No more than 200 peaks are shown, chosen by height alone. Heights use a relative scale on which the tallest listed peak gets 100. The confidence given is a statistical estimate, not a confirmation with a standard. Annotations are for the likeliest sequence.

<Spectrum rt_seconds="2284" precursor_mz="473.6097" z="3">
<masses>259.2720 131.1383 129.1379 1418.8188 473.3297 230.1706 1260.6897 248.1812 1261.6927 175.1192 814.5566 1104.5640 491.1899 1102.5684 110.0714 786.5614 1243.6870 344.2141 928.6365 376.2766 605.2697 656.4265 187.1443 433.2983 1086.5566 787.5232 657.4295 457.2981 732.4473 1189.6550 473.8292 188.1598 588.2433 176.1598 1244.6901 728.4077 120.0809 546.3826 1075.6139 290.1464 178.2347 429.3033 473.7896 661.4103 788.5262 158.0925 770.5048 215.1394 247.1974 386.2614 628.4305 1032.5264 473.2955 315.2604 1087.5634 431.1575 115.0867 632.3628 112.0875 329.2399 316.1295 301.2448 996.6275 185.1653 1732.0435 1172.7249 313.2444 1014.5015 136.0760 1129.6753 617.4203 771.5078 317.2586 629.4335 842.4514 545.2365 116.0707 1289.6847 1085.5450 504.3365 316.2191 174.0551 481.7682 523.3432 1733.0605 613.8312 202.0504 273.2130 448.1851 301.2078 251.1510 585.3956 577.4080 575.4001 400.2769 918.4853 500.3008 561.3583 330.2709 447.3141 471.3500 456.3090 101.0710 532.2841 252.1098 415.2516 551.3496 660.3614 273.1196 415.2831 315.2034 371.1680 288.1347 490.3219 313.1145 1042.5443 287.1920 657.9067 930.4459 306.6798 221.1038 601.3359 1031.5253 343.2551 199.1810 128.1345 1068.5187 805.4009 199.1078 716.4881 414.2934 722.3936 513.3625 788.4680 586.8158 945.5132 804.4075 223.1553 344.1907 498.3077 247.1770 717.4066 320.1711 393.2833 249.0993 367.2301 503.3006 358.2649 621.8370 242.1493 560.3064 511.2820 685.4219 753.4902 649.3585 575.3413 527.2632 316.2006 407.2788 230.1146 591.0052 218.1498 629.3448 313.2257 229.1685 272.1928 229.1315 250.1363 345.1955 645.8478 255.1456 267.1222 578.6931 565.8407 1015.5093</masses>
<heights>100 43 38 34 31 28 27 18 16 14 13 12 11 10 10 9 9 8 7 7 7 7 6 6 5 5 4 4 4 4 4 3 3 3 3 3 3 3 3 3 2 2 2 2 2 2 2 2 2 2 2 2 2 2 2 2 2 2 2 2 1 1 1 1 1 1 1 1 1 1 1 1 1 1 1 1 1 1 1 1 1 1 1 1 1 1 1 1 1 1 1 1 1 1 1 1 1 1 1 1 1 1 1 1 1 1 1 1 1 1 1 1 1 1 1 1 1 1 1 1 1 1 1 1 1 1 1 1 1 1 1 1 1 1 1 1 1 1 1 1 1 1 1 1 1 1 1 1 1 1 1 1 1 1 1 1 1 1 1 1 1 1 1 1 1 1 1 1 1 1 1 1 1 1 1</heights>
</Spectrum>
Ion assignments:
175.1192	y1 +R
290.1464	y2 +D
605.2697	y4 +PW(+31.99)
481.7682	y5(2+) +K(+229.16)
1075.6139	y6 +L
344.2141	b1 +(+229.16)-N
457.2981	b2 +L
814.5566	b3 +K(+229.16)
456.3090	b4(2+) +P
1129.6753	b5 +W(+31.99)
158.0925	y1-17
273.1196	y2-17
491.1899	y3-17
588.2433	y4-17
316.2191	a1
429.3033	a2
786.5614	a3
1418.8188	prec
112.0875	imm. R-17
230.1706	whole tag
128.1345	tag reporter
129.1379	tag reporter
131.1383	tag reporter
Peptide matches:
  (+229.16)-NLK(+229.16)PW(+31.99)DR (strong, 90%)
Chemical formula: C58[13C]8H105N15[15N]2O17; Theoretical neutral mass: 1417.8083 Da; Mass error: -0.8 ppm; Explained intensity: 36%; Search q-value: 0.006; Source protein: Acetyl-coenzyme A carboxylase carboxyl transferase subunit alpha (accA, O34847)

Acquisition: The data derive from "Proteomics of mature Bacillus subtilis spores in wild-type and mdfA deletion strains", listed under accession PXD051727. Taxon: Bacillus subtilis PY79. Recorded for this sample: strain: PY79; material: mature spores; extract: high pH reversed-phase peptide fraction; fraction: 7. Digestion protease: trypsin. Analysis was carried out on Orbitrap Fusion.